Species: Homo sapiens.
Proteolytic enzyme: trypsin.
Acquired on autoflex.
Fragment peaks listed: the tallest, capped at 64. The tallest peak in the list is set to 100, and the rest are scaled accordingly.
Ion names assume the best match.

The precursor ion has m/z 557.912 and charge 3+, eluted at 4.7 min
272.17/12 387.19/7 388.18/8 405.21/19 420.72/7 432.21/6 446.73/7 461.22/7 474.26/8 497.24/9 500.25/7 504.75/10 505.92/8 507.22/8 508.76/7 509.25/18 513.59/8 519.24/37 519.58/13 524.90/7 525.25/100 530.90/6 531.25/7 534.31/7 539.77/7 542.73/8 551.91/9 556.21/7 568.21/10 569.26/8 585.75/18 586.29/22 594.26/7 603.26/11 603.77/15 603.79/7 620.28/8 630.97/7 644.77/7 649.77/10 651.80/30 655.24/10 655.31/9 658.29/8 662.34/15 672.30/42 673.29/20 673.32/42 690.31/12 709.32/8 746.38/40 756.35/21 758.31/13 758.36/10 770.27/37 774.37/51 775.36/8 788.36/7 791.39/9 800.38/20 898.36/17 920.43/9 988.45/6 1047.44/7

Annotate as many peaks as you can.
parent-98(3+) at 525.25; b8 at 774.37; y6-98 at 672.30; b7 at 673.32; a8 at 746.38; y6 at 770.27; b13-98(2+) at 651.80; b6 at 586.29; b8-18 at 756.35; y7-98 at 800.38; b10(2+) at 509.25; y7 at 898.36; y14(2+) at 758.31; y2 at 272.17; y5 at 655.24; y4 at 568.21; b7-18 at 655.31; parent-18(3+) at 551.91; b5-18 at 497.24; y14-98(2+) at 709.32; b6-17 at 569.26; b10-18(2+) at 500.25; y9-98 at 988.45

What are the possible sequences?
RPSSSASTKDSES(ph)PR - confident, 98%

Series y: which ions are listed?
y2, y4, y5, y6, y7 and y14.

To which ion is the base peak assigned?
The signal at m/z 525.25 corresponds to parent-98(3+), namely the whole peptide after loss of phosphoric acid.

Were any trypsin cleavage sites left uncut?
Count: 1. Location: after K9.

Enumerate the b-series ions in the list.
b6, b7, b8 and b10.